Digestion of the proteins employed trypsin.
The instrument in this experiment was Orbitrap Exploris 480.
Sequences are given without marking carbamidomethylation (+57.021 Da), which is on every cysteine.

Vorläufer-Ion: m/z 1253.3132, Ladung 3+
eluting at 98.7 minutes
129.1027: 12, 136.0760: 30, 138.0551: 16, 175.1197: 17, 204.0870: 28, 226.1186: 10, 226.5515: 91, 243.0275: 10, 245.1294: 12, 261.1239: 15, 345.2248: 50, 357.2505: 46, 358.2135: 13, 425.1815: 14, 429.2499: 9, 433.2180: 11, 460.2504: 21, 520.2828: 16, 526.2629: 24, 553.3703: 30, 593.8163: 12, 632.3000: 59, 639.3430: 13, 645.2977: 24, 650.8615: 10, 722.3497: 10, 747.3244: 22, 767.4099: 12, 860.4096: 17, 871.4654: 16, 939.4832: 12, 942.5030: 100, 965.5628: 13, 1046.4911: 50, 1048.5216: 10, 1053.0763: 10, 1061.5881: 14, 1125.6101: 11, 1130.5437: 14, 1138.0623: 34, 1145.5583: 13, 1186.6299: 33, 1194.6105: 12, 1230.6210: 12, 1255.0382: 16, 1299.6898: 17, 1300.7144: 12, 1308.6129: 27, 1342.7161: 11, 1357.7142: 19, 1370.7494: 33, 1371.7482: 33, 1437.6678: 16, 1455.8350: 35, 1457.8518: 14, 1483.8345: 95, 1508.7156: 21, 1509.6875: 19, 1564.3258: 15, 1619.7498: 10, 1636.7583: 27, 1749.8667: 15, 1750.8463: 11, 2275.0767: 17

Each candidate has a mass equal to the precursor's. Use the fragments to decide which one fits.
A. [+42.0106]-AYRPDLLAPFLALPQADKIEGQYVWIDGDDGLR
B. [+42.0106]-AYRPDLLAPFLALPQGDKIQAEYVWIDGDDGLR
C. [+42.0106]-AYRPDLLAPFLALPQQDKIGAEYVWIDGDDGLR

Answer: B

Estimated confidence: confident
Fragment annotation: 942.5030 b8; 1483.8345 b13; 632.3000 y6; 1046.4911 y9; 345.2248 y3; 1455.8350 a13; 1138.0623 y20++; 1371.7482 b12 isotope; 1370.7494 b12; 1186.6299 b10; 136.0760 imm. Y; 1308.6129 y11; 1636.7583 y14; 526.2629 internal PQGDK; 645.2977 b5; 747.3244 y7; 460.2504 y4; 1508.7156 y13; 2275.0767 y20; 175.1197 y1; 1299.6898 b11; 860.4096 y8; 520.2828 b9++; 871.4654 b7; 1437.6678 y12; 1749.8667 y15; 1061.5881 b19++; 358.2135 internal PFL; 1145.5583 y10; 639.3430 internal PQGDKI; 939.4832 y16++; 593.8163 b10++; 245.1294 internal PF; 1194.6105 y21++; 1125.6101 b20++; 433.2180 b3; 226.1186 internal PQ; 1619.7498 y14-NH3; 1053.0763 b19-NH3++; 429.2499 internal LAPF